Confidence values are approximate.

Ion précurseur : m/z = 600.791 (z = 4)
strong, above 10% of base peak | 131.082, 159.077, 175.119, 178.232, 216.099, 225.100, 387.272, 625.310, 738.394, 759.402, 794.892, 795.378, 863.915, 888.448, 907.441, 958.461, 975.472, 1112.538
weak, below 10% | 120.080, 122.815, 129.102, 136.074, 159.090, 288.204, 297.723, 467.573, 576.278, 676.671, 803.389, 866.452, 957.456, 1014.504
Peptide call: SASQLTSHFESLHSEEQDVLR [almost certain, 99%]
Modifications: none
Formula: C101H158N30O38
Theoretical neutral mass: 2399.1353 Da
Matched intensity: 69%
Neutral mass: 2399.135 Da
Stretches of unproven order: S1-A2, S3-L5, T6-H8, F9-L12, E16-D18
Explained peaks:
975.472 → y8
131.082 → a2
1112.538 → y9
159.077 → b2
216.099 → SQ internal
175.119 → y1
759.402 → y6
387.272 → y3
958.461 → y8-NH3
794.892 → y13^2
888.448 → y7
225.100 → SH internal
957.456 → y16^2
120.080 → F immonium
288.204 → y2

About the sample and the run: The study's record names Spodoptera frugiperda and Trichoplusia ni. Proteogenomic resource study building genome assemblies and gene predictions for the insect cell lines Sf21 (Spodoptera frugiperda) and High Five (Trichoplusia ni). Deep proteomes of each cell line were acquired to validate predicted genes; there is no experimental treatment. Sample conditions: strain: High Five; material: cells; extract: tryptic peptides, high pH reversed-phase prefractionated; method: MaxQuant Andromeda peak list, HCD FTMS. Protease for the digest: trypsin. Where isotope peaks gave a fragment's charge, it was converted to its singly charged m/z.